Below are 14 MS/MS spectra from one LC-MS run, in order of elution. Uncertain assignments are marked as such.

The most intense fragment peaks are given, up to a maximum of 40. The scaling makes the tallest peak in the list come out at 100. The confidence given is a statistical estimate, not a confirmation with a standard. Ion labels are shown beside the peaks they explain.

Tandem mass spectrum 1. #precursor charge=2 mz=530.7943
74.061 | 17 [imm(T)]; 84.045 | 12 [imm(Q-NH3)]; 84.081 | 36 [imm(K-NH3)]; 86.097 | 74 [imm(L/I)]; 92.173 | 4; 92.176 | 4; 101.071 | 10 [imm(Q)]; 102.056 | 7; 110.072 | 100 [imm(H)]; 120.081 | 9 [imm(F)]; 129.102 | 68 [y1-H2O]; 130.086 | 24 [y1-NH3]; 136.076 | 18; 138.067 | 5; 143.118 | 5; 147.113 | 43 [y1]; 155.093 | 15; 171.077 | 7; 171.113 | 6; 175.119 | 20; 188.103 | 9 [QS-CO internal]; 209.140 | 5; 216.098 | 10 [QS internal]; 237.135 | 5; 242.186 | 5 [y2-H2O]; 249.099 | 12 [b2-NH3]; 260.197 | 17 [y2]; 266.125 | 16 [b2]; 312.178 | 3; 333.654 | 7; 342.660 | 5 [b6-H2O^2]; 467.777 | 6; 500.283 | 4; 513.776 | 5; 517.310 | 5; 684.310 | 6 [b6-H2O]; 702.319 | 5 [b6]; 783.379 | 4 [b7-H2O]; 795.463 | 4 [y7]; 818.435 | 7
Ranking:
#1 HQSFTTVIK [99%]

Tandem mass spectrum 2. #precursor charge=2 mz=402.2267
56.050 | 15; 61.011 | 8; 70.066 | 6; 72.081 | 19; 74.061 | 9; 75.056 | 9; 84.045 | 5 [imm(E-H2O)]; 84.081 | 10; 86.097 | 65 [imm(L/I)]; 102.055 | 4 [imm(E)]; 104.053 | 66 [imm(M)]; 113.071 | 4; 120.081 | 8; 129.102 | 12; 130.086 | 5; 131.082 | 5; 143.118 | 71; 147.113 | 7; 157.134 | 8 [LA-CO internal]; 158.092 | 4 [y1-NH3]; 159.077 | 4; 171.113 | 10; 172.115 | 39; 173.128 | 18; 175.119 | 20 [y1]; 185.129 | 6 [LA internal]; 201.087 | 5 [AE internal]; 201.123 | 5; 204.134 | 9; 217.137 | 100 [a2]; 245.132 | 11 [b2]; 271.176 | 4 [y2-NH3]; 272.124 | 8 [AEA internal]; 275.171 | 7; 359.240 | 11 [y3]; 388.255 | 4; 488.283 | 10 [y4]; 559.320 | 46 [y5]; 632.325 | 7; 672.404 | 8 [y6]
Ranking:
#1 MLAEAIR [99%]

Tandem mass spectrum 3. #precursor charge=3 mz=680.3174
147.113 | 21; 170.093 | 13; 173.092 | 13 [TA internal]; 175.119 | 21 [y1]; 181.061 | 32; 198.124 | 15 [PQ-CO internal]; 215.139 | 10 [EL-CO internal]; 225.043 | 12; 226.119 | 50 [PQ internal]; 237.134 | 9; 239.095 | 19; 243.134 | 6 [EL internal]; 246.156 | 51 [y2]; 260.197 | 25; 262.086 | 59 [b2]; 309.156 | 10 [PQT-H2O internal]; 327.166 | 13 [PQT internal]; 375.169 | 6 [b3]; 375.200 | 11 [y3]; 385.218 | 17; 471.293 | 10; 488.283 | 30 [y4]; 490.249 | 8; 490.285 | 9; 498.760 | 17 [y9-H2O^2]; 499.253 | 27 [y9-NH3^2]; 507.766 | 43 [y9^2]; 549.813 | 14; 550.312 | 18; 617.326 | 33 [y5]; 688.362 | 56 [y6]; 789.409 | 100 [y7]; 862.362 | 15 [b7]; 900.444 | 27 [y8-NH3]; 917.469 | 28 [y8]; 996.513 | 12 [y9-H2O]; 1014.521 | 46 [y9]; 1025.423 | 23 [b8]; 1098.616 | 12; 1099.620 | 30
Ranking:
#1 NM[Oxidation]IDKDEYPQTAELEAR [99%]

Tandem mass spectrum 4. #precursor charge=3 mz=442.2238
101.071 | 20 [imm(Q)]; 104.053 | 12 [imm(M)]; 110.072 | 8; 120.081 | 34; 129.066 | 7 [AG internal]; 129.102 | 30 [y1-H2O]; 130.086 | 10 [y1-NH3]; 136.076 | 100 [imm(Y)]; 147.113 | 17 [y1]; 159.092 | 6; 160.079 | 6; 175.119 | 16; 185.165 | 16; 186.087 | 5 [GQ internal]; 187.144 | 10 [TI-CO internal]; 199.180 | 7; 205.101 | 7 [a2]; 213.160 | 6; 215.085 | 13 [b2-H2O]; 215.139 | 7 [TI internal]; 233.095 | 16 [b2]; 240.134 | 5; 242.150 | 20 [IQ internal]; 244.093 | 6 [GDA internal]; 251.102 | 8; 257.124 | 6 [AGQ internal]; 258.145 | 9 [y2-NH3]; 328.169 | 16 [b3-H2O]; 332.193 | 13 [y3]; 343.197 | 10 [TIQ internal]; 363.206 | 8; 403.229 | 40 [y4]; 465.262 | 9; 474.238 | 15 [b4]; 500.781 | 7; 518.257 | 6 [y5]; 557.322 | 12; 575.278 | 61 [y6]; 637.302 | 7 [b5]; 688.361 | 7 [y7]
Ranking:
#1 MTIQYLGDAGQK [99%]

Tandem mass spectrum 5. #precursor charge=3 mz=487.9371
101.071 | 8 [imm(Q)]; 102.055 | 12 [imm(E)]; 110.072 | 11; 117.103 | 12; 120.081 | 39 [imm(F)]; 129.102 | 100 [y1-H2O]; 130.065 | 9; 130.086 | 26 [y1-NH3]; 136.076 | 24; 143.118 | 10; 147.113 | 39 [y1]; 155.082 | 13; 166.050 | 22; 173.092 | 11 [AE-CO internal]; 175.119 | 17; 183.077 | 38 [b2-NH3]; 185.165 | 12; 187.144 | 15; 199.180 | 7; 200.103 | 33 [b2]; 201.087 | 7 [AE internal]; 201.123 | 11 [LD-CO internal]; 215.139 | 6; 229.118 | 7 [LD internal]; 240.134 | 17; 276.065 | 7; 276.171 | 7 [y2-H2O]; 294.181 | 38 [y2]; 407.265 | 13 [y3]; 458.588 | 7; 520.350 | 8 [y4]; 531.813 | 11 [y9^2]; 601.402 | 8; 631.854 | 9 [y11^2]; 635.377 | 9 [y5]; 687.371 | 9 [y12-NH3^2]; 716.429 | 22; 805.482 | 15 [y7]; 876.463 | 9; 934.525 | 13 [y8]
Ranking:
#1 AQAEKEGLDIIFK [99%]

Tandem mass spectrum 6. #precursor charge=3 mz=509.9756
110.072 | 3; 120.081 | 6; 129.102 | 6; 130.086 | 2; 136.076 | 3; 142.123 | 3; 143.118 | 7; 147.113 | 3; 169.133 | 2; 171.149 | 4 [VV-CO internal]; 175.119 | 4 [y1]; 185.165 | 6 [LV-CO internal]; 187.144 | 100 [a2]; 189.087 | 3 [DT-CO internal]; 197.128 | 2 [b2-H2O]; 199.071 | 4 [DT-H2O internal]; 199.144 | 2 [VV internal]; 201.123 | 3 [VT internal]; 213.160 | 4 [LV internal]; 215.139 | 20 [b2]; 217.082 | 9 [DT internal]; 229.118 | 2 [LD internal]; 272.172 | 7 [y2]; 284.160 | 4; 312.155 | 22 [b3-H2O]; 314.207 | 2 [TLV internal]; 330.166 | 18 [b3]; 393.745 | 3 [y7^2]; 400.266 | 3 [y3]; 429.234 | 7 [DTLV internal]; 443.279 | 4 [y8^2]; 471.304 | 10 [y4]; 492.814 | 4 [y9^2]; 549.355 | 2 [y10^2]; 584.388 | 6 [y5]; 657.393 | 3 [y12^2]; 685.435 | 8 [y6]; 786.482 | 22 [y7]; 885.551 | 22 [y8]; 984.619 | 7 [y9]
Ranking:
#1 TLDTLVVTTLAKPR [99%]

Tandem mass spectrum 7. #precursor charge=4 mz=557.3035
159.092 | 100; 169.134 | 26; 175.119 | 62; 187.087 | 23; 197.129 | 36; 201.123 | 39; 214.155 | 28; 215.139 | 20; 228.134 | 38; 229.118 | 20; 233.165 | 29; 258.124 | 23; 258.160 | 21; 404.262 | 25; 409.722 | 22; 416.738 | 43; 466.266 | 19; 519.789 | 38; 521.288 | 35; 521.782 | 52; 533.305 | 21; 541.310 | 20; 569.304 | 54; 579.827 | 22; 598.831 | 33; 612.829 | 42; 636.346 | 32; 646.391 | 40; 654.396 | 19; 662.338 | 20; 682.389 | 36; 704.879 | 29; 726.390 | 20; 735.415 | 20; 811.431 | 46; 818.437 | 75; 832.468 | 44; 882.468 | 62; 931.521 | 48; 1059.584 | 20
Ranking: no confident match

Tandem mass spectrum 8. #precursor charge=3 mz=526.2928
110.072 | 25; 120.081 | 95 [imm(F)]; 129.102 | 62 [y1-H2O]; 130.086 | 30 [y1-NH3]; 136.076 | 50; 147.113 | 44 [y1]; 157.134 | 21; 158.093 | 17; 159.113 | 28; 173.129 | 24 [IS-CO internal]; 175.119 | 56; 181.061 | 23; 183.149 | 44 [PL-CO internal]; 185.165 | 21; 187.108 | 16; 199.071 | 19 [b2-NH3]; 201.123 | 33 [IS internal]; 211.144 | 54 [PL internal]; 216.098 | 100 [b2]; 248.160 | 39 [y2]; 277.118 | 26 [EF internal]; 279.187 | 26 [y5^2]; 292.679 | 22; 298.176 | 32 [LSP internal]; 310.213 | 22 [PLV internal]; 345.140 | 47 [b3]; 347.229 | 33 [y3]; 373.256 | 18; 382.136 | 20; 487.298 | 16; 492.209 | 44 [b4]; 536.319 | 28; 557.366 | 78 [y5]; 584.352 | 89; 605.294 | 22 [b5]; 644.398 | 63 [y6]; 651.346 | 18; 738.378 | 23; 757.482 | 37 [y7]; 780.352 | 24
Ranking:
#1 SQEFISQLSPLVTK [99%]

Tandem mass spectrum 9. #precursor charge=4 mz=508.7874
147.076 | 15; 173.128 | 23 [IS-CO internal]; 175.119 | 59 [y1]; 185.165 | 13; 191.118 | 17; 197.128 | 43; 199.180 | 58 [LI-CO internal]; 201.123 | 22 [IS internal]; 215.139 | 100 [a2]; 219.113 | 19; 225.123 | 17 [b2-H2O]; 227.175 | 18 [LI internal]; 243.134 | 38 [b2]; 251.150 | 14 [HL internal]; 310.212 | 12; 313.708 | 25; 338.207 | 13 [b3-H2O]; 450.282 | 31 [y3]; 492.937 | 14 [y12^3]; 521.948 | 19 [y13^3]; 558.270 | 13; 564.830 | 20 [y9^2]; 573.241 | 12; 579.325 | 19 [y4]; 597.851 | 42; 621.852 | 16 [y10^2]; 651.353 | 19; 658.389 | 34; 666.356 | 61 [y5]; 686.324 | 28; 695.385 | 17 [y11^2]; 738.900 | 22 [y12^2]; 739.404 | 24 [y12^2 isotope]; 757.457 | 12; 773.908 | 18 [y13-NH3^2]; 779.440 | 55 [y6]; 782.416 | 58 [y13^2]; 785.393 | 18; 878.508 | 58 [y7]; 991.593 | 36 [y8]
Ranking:
#1 ELIISSFNHLVLSEFKR [99%]

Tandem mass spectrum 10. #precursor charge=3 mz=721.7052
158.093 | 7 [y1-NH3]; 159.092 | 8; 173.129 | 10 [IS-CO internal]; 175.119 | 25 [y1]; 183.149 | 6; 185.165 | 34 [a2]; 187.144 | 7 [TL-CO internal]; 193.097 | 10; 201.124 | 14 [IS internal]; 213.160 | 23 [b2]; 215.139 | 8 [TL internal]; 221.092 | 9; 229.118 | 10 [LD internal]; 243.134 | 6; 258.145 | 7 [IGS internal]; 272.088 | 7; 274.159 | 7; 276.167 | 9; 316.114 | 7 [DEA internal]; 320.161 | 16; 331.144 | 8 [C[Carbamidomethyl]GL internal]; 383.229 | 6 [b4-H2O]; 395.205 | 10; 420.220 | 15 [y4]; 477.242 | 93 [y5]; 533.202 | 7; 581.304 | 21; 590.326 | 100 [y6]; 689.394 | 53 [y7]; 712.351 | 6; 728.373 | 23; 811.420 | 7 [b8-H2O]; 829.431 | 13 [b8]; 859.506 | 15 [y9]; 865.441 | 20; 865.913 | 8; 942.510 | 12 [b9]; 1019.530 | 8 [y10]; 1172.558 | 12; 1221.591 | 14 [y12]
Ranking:
#1 IVSTLDEAISDC[Carbamidomethyl]GLVIGSSAR [99%]

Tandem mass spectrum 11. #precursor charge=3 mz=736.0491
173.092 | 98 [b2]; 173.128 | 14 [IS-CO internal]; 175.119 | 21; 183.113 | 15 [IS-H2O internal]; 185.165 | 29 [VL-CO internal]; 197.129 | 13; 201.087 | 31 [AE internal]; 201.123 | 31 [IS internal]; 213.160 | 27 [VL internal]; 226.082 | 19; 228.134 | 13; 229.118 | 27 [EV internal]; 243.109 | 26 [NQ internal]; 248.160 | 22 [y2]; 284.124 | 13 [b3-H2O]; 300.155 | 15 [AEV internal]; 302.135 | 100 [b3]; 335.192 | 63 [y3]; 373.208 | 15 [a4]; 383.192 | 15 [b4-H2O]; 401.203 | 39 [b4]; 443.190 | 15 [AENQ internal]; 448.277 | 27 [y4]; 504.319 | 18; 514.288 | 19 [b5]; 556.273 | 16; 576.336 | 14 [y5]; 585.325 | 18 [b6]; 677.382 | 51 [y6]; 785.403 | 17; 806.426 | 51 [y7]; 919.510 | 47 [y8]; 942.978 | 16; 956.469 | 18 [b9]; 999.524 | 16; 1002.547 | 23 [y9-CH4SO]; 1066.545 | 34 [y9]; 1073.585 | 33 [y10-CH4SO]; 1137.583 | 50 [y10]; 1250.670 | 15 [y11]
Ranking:
#1 TAEVLAENQLAM[Oxidation]LETQISTK [99%]

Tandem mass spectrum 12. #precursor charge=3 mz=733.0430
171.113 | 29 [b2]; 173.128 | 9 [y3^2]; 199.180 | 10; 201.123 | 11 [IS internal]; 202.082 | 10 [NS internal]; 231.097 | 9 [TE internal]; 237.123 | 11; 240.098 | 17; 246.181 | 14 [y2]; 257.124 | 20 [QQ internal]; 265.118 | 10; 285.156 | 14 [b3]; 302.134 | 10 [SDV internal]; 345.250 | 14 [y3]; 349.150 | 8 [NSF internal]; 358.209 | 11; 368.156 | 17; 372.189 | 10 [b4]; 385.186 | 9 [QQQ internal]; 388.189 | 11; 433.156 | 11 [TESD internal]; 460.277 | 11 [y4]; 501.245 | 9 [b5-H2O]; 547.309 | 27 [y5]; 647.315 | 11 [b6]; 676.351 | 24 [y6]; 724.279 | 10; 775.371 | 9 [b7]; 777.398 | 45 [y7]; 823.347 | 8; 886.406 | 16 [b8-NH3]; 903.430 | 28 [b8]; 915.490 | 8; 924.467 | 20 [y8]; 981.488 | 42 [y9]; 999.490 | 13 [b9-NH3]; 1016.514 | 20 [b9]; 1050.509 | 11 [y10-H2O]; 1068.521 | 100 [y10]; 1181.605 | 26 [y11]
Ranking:
#1 AVNSFQQQLISGFTESDVVK [99%]

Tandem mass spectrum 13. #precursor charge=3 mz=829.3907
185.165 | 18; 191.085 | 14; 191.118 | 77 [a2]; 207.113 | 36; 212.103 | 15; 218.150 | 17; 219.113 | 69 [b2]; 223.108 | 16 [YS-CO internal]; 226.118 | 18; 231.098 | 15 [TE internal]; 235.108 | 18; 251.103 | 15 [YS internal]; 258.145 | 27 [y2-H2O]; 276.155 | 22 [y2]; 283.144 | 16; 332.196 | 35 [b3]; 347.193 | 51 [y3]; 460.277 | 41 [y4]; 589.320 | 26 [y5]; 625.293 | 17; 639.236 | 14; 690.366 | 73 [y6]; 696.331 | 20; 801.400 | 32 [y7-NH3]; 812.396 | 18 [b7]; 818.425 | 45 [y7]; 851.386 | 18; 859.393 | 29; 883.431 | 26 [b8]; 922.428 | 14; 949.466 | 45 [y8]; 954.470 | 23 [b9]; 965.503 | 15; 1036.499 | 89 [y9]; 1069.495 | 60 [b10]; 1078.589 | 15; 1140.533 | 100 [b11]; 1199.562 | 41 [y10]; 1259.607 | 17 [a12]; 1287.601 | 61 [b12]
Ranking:
#1 AFLVDEHAADAFYSMQTELAEK [99%]

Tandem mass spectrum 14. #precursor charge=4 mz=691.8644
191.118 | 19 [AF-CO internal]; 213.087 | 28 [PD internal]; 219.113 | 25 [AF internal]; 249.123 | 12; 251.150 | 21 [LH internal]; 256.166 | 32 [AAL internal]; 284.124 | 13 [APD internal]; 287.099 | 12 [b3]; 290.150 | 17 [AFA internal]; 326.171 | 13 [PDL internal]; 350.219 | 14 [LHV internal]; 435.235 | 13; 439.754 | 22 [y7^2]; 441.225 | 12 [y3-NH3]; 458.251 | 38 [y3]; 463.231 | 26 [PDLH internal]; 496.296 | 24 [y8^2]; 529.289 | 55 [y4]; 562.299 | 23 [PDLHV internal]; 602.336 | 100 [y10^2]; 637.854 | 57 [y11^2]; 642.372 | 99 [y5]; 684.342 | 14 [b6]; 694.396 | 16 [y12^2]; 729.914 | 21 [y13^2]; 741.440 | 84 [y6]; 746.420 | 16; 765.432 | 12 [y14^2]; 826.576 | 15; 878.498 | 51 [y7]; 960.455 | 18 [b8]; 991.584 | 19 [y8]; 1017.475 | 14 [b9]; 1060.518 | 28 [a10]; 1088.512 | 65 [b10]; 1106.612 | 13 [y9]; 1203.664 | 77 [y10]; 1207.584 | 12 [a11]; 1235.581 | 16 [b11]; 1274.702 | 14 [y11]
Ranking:
#1 GNDQIRFEGAFAALAPDLHVIAPWR [99%]

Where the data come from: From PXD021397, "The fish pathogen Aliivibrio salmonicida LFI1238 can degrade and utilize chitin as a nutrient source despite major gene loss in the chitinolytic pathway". This one is from Aliivibrio salmonicida LFI1238. Experimental condition: strain: LFI1238; medium: minimal medium with 1% beta-chitin as sole carbon source; time: mid-exponential phase. Proteins were cut into peptides with trypsin. Mass spectrometer Q Exactive, fragmentation HCD.